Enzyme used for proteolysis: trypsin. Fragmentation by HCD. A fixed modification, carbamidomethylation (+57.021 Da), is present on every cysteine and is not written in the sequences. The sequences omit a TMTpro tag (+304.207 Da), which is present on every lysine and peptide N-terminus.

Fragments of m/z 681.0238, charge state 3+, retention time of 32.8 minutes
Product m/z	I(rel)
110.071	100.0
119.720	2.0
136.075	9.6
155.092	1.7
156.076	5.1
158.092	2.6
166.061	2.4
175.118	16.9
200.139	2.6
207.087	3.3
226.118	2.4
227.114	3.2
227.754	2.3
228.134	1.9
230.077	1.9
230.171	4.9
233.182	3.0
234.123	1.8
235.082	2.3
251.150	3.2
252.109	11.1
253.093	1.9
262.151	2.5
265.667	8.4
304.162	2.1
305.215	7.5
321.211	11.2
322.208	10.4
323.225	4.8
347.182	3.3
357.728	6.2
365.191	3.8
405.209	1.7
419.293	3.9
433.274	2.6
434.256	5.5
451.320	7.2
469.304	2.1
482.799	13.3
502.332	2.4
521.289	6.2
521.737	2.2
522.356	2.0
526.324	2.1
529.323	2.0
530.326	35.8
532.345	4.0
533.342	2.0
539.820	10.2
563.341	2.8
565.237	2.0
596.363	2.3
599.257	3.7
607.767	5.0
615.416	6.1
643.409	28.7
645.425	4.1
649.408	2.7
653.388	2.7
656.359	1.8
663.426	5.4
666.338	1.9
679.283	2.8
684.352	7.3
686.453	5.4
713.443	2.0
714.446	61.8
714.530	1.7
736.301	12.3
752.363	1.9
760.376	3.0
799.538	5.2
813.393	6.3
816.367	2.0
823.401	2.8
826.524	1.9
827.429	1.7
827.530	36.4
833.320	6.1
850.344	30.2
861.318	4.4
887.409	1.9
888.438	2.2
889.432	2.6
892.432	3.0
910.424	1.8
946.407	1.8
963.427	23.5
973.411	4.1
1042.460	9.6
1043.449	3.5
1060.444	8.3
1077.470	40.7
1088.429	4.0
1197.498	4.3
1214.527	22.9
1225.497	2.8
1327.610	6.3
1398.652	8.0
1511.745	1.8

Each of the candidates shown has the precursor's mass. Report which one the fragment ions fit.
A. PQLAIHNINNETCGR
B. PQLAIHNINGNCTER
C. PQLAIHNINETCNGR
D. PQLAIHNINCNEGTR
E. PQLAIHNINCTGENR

Answer: B
b and y ions with a match: 18 for A, 22 for B, 18 for C, 18 for D and 18 for E.

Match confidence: confident
Peak labels:
ion	m/z
H immonium	110.071
y1-NH3	158.092
y1	175.118
internal NI-CO	200.139
internal NI	228.134
internal IH	251.150
internal HN	252.109
y2	304.162
cleaved tag	305.215
internal IHN	365.191
y3	405.209
b6 2+	482.799
a2	502.332
b2	530.326
b7 2+	539.820
y4	565.237
b8 2+	596.363
y10-NH3 2+	599.257
y10 2+	607.767
a3	615.416
b3	643.409
b9 2+	653.388
y5	679.283
a4	686.453
b4	714.446
y6	736.301
a5	799.538
b5	827.530
y7-NH3	833.320
y7	850.344
y8-NH3	946.407
y8	963.427
y9-NH3	1060.444
y9	1077.470
y10-NH3	1197.498
y10	1214.527
y11	1327.610
y12	1398.652
y13	1511.745